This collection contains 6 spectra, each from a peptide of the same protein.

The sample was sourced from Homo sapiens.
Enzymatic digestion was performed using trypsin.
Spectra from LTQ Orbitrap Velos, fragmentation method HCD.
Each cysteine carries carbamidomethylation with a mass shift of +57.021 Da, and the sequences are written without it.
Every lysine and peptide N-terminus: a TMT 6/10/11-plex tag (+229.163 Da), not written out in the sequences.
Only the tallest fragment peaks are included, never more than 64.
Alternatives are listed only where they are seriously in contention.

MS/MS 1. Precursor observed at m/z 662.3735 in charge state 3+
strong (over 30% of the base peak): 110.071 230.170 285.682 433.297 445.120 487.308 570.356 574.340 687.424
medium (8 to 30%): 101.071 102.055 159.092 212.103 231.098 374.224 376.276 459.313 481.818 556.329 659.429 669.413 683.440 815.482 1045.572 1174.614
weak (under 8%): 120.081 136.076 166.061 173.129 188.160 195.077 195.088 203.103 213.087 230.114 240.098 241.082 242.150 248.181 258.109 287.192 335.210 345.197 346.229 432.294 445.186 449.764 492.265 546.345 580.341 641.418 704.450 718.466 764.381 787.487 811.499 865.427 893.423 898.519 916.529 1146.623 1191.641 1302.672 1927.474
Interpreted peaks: y1+ +K (376.28), y2+ +G (433.30), y3+ +H (570.36), y3++ (285.68), y4+ +I (683.44), y5+ +Q (811.50), b1+ +G (287.19), b2+ +S (374.22), b3+ +I (487.31), b4+ +S (574.34), b5+ +I (687.42), b6+ +Q (815.48), b7+ +T (916.53), b8+ +E (1045.57), b9+ +E (1174.61), b10+ +Q (1302.67), b4-H2O+ (556.33), b5-H2O+ (669.41), b7-H2O+ (898.52), a2+ (346.23), a3+ (459.31), a4+ (546.35), a5+ (659.43), a6+ (787.49), a9+ (1146.62), HG internal (195.09), TE-CO internal (203.10), QT-H2O internal (212.10), TE-H2O internal (213.09), QT internal (230.11), TE internal (231.10), EQ-H2O internal (240.10), IQ internal (242.15), EQ internal (258.11), Imm-Q (101.07), Imm-E (102.06), Imm-H (110.07), cleaved tag (230.17)
Candidate: GSISIQTEEQIHGK
Confidence in the match: firm, 99%

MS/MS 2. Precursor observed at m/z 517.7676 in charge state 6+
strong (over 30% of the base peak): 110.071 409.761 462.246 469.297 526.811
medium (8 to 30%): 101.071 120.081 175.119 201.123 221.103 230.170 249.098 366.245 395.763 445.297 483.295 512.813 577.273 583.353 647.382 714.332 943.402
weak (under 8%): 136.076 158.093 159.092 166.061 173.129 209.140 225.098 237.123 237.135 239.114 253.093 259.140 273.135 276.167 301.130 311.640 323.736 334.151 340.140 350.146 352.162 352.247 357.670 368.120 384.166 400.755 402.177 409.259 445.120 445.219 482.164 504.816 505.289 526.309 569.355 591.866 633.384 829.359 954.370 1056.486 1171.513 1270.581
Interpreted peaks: y1+ +R (175.12), y2+ +T (276.17), y3+ +W (462.25), y4+ +D (577.27), y5+ +H (714.33), y5++ (357.67), y6+ +D (829.36), y7+ +N (943.40), y8+ +I (1056.49), y9+ +D (1171.51), y10+ +V (1270.58), b3++ +SKG (366.25), b4++ +S (409.76), b5++ +F (483.30), b6++ +S (526.81), b7++ +I (583.35), b8++ +Q (647.38), y1-NH3+ (158.09), y2-NH3+ (259.14), y3-NH3+ (445.22), b4-H2O++ (400.76), SI-CO internal (173.13), SI internal (201.12), HV-CO internal (209.14), HT-H2O internal (221.10), DH-CO internal (225.10), HV internal (237.14), HT internal (239.11), DH internal (253.09), YH-CO internal (273.14), YH internal (301.13), HVD internal (352.16), DHD internal (368.12), HTY-H2O internal (384.17), HTY internal (402.18), NDHD internal (482.16), Imm-Q (101.07), Imm-H (110.07), Imm-F (120.08), Imm-Y (136.08), Imm-W (159.09), cleaved tag (230.17)
Candidate: SKGSFSIQHTYHVDINDHDWTR
Confidence in the match: firm, 99%

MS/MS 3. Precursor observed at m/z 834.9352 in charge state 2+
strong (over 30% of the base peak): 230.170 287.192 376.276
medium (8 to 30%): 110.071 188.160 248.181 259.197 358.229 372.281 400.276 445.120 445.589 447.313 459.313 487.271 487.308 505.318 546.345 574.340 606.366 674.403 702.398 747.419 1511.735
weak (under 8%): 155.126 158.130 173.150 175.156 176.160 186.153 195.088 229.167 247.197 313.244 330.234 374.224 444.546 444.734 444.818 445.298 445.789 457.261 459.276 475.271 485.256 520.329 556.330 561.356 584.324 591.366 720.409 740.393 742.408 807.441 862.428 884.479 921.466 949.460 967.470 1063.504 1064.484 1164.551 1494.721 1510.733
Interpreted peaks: y1+ +K (376.28), y2+ +E (505.32), y3+ +T (606.37), y4+ +N (720.41), y5+ +S (807.44), y6+ +C (967.47), b1+ +G (287.19), b2+ +L (400.28), b3+ +S (487.31), b4+ +S (574.34), b5+ +Q (702.40), b6+ +C (862.43), b7+ +S (949.46), b8+ +N (1063.50), b9+ +T (1164.55), b4-H2O+ (556.33), a1+ (259.20), a2+ (372.28), a3+ (459.31), a4+ (546.35), a5+ (674.40), a7+ (921.47), cleaved tag (230.17)
Candidate: GLSSQCSNTEK
Confidence in the match: firm, 99%

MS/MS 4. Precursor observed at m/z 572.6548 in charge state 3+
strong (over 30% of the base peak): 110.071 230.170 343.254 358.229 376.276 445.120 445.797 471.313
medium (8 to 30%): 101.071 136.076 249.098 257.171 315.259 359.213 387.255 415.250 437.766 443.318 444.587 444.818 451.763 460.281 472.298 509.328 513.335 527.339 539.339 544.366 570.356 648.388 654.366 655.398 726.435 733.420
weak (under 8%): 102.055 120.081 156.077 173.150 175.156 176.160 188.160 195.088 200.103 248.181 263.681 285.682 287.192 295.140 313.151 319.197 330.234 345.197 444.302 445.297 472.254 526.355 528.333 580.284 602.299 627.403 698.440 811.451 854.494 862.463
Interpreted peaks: y1+ +K (376.28), y2+ +H (513.34), y2++ (257.17), y3+ +G (570.36), y3++ (285.68), y4+ +Y (733.42), y5+ +E (862.46), b1+ +I (343.25), b3+ +PS (527.34), b4+ +Q (655.40), b5+ +A (726.44), b6+ +Q (854.49), b3-H2O+ (509.33), a1+ (315.26), a4+ (627.40), a5+ (698.44), PSQ-H2O internal (295.14), PSQ internal (313.15), Imm-Q (101.07), Imm-E (102.06), Imm-H (110.07), Imm-Y (136.08), cleaved tag (230.17)
Candidate: IPSQAQEYGHK
Confidence in the match: firm, 99%

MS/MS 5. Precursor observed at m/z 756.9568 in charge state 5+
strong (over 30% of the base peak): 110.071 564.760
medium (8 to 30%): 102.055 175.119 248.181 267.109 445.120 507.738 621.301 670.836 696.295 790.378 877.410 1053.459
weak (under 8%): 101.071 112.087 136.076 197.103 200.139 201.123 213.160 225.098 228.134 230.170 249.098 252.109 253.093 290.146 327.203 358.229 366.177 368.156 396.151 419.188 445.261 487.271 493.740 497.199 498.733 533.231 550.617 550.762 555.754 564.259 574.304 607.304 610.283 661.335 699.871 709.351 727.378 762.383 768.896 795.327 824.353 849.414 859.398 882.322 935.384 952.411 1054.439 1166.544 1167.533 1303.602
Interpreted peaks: y1+ +R (175.12), y2+ +D (290.15), y3+ +E (419.19), y4+ +N (533.23), y5+ +Y (696.30), y6+ +Q (824.35), y7+ +Q (952.41), y8+ +T (1053.46), y9+ +L (1166.54), y10+ +H (1303.60), b1+ +Q (358.23), b2+ +E (487.27), b3+ +S (574.30), b4+ +S (661.34), b5+ +E (790.38), b6+ +S (877.41), b7++ +H (507.74), b8++ +N (564.76), b9++ +I (621.30), b10++ +V (670.84), b11++ +I (727.38), y7-NH3+ (935.38), b6-H2O+ (859.40), b7-H2O++ (498.73), b8-H2O++ (555.75), b12-H2O++ (768.90), a5+ (762.38), a6+ (849.41), SH-CO internal (197.10), NI-CO internal (200.14), IV internal (213.16), SH internal (225.10), NI internal (228.13), EH-H2O internal (249.10), HN internal (252.11), DH internal (253.09), EH internal (267.11), NIV internal (327.20), HEV internal (366.18), TEH internal (368.16), EHE internal (396.15), TEHE internal (497.20), Imm-Q (101.07), Imm-E (102.06), Imm-H (110.07), Imm-R-NH3 (112.09), Imm-Y (136.08), cleaved tag (230.17)
Candidate: QESSESHNIVITEHEVAQDDHLTQQYNEDR
Confidence in the match: firm, 99%

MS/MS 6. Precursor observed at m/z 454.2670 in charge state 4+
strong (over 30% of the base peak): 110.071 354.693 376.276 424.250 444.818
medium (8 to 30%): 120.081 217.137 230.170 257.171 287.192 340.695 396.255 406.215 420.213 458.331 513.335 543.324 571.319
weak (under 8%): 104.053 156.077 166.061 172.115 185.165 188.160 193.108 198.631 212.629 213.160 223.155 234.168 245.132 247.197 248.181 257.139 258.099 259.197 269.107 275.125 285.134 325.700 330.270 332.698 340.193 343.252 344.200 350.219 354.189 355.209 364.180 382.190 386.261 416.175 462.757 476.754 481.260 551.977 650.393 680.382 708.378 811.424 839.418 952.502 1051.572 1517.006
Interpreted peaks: y1+ +K (376.28), y2+ +H (513.34), y2++ (257.17), y3+ +H (650.39), y3++ (325.70), b1+ +G (287.19), b2+ +H (424.25), b2++ (212.63), b3+ +F (571.32), b4+ +H (708.38), b4++ (354.69), b5+ +M (839.42), b5++ (420.21), b6+ +I (952.50), b6++ (476.75), b7+ +V (1051.57), a1+ (259.20), a2+ (396.26), a3+ (543.32), a4+ (680.38), a5+ (811.42), IV-CO internal (185.17), IV internal (213.16), MI-CO internal (217.14), MI internal (245.13), HF-CO internal (257.14), HM internal (269.11), HH internal (275.13), HF internal (285.13), MIV internal (344.20), VIH internal (350.22), HMI internal (382.19), FHM internal (416.18), HMIV internal (481.26), Imm-M (104.05), Imm-H (110.07), Imm-F (120.08), cleaved tag (230.17)
Candidate: GHFHMIVIHHK
Confidence in the match: firm, 99%

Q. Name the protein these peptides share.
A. Semenogelin-2 (SEMG2, Q02383).

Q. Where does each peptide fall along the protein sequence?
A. SKGSFSIQHTYHVDINDHDWTR (59-80), GHFHMIVIHHK (121-131), GLSSQCSNTEK (154-164), GSISIQTEEQIHGK (372-385), IPSQAQEYGHK (392-402), QESSESHNIVITEHEVAQDDHLTQQYNEDR (548-577).

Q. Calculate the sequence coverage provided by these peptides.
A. 99 of 582 residues covered (17%).